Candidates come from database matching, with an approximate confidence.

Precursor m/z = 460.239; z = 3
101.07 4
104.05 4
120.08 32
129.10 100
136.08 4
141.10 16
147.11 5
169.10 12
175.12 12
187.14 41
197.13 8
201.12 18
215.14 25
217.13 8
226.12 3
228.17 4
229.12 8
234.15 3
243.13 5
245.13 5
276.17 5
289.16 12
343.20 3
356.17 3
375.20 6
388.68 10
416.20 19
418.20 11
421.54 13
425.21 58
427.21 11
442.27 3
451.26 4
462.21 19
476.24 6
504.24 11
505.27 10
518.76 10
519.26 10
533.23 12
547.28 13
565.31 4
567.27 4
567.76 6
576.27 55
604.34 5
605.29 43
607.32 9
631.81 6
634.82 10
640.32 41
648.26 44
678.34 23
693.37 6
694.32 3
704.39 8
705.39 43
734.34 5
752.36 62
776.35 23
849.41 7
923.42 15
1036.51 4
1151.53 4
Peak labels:
mz,ion
175.12,y1 +R
289.16,y2 +N
418.20,y3 +E
533.23,y4 +D
648.26,y5 +D
776.35,y6 +K
388.68,y6++
923.42,y7 +F
462.21,y7++
1036.51,y8 +L
518.76,y8++
1151.53,y9 +D
576.27,y9++
640.32,y10++ +K
427.21,y10+++
228.17,b2 +VK
343.20,b3 +D
567.27,y9-H2O++
567.76,y9-NH3++
120.08,immonium F
519.26,y8++ isotope
Candidates, best first:
#1 VKDLFKDDENR (99%)
Modifications: none
Theoretical neutral mass: 1377.6888 Da
Cleavages seen: 10 of 10
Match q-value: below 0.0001
Protein: Glucose-6-phosphate isomerase (pgi, F0REV5)
Residues: 29-39
Measured neutral mass: 1377.695 Da
Residues whose order the peaks leave open: none

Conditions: The study covers Cellulophaga lytica and Pseudosulfitobacter pseudonitzschiae. Peptides were produced with trypsin as the protease. Instrument and fragmentation method: Orbitrap Exploris 480, HCD.